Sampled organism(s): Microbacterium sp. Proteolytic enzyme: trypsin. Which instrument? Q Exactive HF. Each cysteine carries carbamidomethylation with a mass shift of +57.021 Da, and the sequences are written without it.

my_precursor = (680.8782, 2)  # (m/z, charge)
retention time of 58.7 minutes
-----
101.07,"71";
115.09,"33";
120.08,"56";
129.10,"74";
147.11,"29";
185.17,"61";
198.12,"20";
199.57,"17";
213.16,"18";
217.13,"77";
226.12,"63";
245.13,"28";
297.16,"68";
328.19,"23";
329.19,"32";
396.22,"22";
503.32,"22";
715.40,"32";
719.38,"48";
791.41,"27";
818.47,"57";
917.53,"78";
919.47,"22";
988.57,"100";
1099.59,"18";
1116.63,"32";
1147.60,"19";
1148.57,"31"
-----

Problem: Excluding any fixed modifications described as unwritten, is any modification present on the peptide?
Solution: No, none.

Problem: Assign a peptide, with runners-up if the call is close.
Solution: FPQAVVTDVASVK
Match probability: 0.99

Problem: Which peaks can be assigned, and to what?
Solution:
988.57 y10
917.53 y9
217.13 a2
129.10 y1-H2O
101.07 immonium Q
297.16 internal-PQA
226.12 internal-PQ
818.47 y8
120.08 immonium F
1116.63 y11
147.11 y1
245.13 b2
396.22 internal-PQAV
503.32 y5
198.12 internal-PQ-CO

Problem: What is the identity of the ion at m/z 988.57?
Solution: m/z 988.57 is assigned as y10, that is, the last 10 residues (AVVTDVASVK), charge 1+.

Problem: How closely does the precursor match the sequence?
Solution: Calculation gives m/z 680.8772, hence an error of +1.5 ppm.